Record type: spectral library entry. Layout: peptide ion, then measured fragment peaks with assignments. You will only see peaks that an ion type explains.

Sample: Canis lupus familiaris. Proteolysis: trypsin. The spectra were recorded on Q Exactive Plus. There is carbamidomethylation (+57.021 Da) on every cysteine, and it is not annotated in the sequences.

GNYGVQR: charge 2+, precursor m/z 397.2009
72.081: 320 (imm. V), 87.056: 32 (imm. N), 101.071: 117 (imm. Q), 112.087: 67 (imm. R-NH3),
129.102: 158 (internal-GV-CO), 136.076: 999 (imm. Y), 144.077: 71 (a(2)), 157.097: 42 (internal-GV),
172.072: 407 (b(2)), 175.119: 446 (y(1)), 221.092: 63 (internal-YG), 228.134: 39 (internal-VQ),
303.178: 380 (y(2)), 311.670: 23 (y(5) 2+), 318.107: 66 (b(3)-NH3), 375.129: 93 (b(4)-NH3),
402.246: 315 (y(3)), 459.267: 840 (y(4)), 622.331: 320 (y(5))
Conf.: very high